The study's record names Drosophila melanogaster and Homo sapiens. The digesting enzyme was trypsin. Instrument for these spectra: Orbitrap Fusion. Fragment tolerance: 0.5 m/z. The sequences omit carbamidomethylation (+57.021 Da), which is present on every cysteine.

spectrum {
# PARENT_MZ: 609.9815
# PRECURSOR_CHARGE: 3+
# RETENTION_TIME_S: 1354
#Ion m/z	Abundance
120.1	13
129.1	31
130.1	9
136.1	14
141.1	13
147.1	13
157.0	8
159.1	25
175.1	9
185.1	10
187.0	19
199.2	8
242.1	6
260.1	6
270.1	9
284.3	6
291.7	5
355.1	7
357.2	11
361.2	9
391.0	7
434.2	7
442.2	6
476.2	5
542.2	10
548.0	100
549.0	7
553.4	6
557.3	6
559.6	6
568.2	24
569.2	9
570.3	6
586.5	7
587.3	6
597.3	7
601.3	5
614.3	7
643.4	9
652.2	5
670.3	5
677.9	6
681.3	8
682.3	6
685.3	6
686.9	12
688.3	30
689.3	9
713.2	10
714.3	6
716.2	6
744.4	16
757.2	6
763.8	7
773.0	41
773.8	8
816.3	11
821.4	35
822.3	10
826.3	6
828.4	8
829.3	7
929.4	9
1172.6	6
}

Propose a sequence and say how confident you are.
GEPGDSLSGVLKPDDTLK
Confidence: near certain, 99%

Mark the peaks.
548.0  y16(3+)
773.0  y15(2+)
821.4  y16(2+)
129.1  y1-H2O
688.3  y6
159.1  a2
187.0  b2
744.4  y14(2+)
147.1  y1
686.9  y13(2+)
816.3  y7
929.4  y8
689.3  y6 13C
643.4  y12(2+)
361.2  y3
763.8  y15-H2O(2+)
1172.6  y11
677.9  y13-H2O(2+)
260.1  y2
242.1  y2-H2O
476.2  y4
670.3  y6-H2O

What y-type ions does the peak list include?
y1, y2, y3, y4, y6, y7, y8, y11, y12, y13, y14, y15 and y16.

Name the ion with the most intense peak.
The identity of the m/z 548.0 peak is y16(3+): the last 16 residues (PGDSLSGVLKPDDTLK), charge 3+.

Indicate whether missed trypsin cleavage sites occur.
Missed sites: 0.

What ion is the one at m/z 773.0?
Peak m/z 773.0 -> y15(2+): the last 15 residues (GDSLSGVLKPDDTLK), charge 2+.